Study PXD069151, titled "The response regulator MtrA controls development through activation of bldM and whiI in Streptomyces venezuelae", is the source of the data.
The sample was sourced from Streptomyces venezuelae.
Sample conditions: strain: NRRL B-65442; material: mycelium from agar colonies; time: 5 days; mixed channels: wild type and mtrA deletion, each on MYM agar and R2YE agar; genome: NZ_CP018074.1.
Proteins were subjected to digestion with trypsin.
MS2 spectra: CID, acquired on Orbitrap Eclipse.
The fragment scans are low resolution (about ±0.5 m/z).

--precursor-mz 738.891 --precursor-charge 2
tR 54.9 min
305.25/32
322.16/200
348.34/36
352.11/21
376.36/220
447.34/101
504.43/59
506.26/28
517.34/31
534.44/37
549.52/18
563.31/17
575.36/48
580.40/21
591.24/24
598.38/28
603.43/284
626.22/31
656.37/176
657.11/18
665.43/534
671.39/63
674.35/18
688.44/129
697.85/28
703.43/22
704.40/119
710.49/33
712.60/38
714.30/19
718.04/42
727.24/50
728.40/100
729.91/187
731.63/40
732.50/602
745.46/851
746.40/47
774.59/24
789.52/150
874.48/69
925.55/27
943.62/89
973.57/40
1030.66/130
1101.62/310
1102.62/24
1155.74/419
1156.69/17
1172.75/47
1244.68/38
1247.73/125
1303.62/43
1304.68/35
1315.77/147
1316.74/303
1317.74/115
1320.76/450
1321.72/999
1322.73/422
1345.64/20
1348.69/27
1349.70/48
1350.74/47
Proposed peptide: [TMTpro]-AAGVEGPGPDRF (prob. 0.99)
Modifications: a TMTpro tag on the N-terminus
Chemical formula: C59[13C]7H102N16[15N]2O20
Intensity explained: 54%
Cleavages seen: 10 of 11
Protein: Histidine ammonia-lyase (hutH, A0A5P2APD9)
Protein's organism: Streptomyces venezuelae
Assigned peaks: 305.25: y2-NH3; 322.16: y2; 348.34: a1; 376.36: b1; 447.34: b2; 504.43: b3; 517.34: y4-NH3; 534.44: y4; 591.24: y5; 603.43: b4; 656.37: b11^2; 671.39: y6-NH3; 688.44: y6; 704.40: a5; 728.40: y7-NH3; 729.91: prec-H2O^2; 732.50: b5; 745.46: y7; 746.40: y7+i; 789.52: b6; 874.48: y8; 925.55: b8-H2O; 943.62: b8; 973.57: y9; 1030.66: y10; 1101.62: y11; 1102.62: y11+i; 1155.74: b10; 1156.69: b10+i